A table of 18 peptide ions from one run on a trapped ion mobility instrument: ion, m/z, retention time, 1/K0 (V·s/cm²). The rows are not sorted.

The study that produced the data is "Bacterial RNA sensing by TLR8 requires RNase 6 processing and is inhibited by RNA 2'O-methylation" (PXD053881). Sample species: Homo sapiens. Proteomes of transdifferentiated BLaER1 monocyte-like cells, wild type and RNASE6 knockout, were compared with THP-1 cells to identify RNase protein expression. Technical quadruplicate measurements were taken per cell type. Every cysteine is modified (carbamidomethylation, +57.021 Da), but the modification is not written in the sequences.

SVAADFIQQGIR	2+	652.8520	58.8	0.919
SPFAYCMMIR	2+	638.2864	66.3	0.919
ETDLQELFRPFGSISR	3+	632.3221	83.2	0.834
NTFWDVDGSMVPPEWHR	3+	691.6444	77.6	0.868
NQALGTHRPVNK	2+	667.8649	4.2	0.959
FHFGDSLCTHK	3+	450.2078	25.8	0.746
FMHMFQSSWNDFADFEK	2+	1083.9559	82.0	1.211
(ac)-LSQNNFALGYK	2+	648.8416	54.7	0.956
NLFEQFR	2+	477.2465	54.2	0.820
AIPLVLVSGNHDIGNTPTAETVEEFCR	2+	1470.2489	78.7	1.478
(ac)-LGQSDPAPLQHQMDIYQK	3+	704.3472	54.5	0.863
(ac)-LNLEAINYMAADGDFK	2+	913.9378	87.1	1.116
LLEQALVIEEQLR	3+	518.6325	79.1	0.821
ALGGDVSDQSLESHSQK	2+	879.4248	20.9	1.167
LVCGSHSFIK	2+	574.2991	17.9	0.928
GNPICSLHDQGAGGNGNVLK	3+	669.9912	36.1	0.849
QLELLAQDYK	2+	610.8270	52.5	0.925
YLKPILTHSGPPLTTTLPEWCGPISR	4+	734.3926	74.5	0.875